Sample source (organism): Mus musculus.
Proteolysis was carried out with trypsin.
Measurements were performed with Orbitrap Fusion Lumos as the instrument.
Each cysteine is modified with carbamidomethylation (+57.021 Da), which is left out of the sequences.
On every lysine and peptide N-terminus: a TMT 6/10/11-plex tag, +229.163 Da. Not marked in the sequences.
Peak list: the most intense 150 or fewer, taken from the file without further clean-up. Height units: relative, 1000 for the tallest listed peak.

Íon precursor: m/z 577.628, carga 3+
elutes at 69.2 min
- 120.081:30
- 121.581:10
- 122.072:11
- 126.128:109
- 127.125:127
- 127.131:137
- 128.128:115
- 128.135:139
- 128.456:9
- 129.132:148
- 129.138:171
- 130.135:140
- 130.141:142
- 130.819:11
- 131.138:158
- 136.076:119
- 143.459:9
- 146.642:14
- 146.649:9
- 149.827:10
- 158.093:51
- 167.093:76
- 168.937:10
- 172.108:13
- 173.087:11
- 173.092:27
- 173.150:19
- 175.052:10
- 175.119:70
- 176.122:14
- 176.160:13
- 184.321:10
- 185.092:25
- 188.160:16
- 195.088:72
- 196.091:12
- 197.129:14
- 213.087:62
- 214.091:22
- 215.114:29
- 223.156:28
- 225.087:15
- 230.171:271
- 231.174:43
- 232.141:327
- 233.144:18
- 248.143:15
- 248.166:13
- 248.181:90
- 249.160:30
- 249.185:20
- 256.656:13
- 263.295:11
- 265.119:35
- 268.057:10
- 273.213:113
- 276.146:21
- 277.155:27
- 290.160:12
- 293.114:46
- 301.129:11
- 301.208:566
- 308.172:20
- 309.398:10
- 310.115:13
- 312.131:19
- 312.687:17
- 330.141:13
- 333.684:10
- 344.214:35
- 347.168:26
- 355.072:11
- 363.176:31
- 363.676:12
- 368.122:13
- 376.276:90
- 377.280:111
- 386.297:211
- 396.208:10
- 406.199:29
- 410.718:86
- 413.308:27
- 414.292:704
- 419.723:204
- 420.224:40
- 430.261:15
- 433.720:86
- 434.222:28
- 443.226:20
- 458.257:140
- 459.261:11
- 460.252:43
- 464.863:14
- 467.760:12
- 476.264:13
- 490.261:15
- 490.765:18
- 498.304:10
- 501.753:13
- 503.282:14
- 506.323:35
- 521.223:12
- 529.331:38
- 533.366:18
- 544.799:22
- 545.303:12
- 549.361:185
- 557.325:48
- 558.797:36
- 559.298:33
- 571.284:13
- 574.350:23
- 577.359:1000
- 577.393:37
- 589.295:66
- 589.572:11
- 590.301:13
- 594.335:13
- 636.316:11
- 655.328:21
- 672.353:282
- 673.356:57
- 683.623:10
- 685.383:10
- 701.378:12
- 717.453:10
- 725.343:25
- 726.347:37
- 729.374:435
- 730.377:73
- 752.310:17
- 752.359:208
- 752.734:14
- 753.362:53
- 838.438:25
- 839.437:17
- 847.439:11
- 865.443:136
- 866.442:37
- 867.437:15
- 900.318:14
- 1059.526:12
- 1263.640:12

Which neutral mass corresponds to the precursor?
1729.862 Da, found by subtracting 1.00728 from the m/z and multiplying the difference by 3.

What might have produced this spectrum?
NNVDGHLYELDGR
Confidence: confident

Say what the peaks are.
175.119 y1; 232.141 y2; 347.168 y3; 460.252 y4; 589.295 y5; 752.359 y6; 865.443 y7; 501.753 y8 2+; 1059.526 y9; 344.214 b1; 458.257 b2; 557.325 b3; 672.353 b4; 729.374 b5; 433.720 b6 2+; 490.261 b7 2+; 636.316 b9 2+; 158.093 y1-NH3; 215.114 y2-NH3; 330.141 y3-NH3; 443.226 y4-NH3; 571.284 y5-H2O; 847.439 y7-H2O; 655.328 b4-NH3; 430.261 a2; 529.331 a3; 701.378 a5; 308.172 int. GHL; 310.115 int. DGH; 406.199 int. LYE; 521.223 int. YELD; 136.076 Imm-Y; 230.171 whole tag; 126.128 tag reporter; 127.125 tag reporter; 127.131 tag reporter; 128.128 tag reporter; 128.135 tag reporter; 129.132 tag reporter; 129.138 tag reporter; 130.135 tag reporter; 130.141 tag reporter; 131.138 tag reporter; 176.122 y1 13C; 231.174 whole tag 13C; 233.144 y2 13C; 434.222 b6 2+ 13C; 459.261 b2 13C; 490.765 b7 2+ 13C; 590.301 y5 13C; 673.356 b4 13C; 730.377 b5 13C; 753.362 y6 13C; 866.442 y7 13C; 867.437 y7 13C2

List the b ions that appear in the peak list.
b1, b2, b3, b4, b5, b6, b7 and b9.

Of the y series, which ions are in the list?
y1, y2, y3, y4, y5, y6, y7, y8 and y9.

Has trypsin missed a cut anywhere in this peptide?
None.